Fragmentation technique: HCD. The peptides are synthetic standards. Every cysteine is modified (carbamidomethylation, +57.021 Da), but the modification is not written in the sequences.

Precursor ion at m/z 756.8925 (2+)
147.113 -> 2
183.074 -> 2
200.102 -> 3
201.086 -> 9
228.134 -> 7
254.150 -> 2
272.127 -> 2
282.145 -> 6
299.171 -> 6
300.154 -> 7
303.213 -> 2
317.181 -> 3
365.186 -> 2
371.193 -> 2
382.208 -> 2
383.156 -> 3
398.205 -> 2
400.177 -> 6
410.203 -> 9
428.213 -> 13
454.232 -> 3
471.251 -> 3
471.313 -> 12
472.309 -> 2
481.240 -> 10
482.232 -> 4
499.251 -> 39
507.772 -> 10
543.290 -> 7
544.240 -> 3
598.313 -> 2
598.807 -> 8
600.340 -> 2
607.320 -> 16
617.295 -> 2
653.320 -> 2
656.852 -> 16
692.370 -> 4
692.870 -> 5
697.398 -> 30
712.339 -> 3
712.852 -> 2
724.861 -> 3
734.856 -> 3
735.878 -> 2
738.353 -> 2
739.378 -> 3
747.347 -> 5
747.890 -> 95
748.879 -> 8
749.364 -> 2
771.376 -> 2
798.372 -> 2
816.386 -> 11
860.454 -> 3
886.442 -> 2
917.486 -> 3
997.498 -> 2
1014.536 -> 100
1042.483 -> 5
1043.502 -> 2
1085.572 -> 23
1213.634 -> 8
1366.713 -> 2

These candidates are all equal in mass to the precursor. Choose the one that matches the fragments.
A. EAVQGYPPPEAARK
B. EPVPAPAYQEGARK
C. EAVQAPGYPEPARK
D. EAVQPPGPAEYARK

C, that is, EAVQAPGYPEPARK. b and y ions that find a matching peak: 11 for A, 3 for B, 21 for C and 11 for D.

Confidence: 99%
Annotated peaks: 147.113 y_1, 183.074 b_2-H2O, 200.102 internal QA, 201.086 b_2, 228.134 internal VQ, 282.145 b_3-H2O, 299.171 internal AVQ, 300.154 b_3, 303.213 y_2, 410.203 b_4-H2O, 428.213 b_4, 481.240 b_5-H2O, 499.251 b_5, 507.772 y_9^2+, 543.290 y_10^2+, 544.240 internal PGYPE, 598.313 y_11-H2O^2+, 598.807 y_11-NH3^2+, 600.340 y_5, 607.320 y_11^2+, 653.320 b_7, 656.852 y_12^2+, 692.370 y_13^2+, 692.870 y_13^2+ iso1, 697.398 y_6, 747.890 prec-H2O^2+, 798.372 b_8-H2O, 816.386 b_8, 860.454 y_7, 917.486 y_8, 997.498 y_9-NH3, 1014.536 y_9, 1042.483 b_10, 1085.572 y_10, 1213.634 y_11, 1366.713 y_13-NH3